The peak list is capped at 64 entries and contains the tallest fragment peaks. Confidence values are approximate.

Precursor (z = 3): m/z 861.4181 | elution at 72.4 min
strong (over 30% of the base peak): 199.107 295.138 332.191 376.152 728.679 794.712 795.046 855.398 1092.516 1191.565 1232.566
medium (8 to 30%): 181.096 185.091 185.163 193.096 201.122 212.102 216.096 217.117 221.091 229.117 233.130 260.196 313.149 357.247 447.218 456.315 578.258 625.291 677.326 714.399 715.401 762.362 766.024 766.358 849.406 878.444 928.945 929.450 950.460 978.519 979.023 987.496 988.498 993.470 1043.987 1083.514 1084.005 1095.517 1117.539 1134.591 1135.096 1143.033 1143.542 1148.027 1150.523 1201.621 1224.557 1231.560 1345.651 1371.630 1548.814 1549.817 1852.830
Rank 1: SLPTPTEGVRHEQAETTAVMDGQK
Conf.: 0.99
Modified residues: none
Precursor mass error: -4.6 ppm
Cleavages seen: 13 of 23
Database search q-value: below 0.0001
Taxon: Sparus aurata
Neutral mass: 2581.232 Da
Peaks accounted for: 201.122 b2 | 332.191 y3 | 447.218 y4 | 578.258 y5 | 677.326 y6 | 762.362 y21 3+ | 794.712 y22 3+ | 795.046 y22 3+ iso1 | 849.406 y8 | 928.945 y17 2+ | 929.450 y17 2+ iso1 | 950.460 y9 | 993.470 y18 2+ | 1043.987 y19 2+ | 1083.514 y20-H2O 2+ | 1084.005 y20-NH3 2+ | 1092.516 y20 2+ | 1143.033 y21 2+ | 1143.542 y21 2+ iso1 | 1150.523 y11 | 1191.565 y22 2+

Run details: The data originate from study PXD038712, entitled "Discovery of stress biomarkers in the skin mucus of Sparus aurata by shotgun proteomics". Species of origin: Sparus aurata. Conditions of this sample: material: skin mucus; treatment: hypoxia. Cleaved with trypsin. MS used: Q Exactive.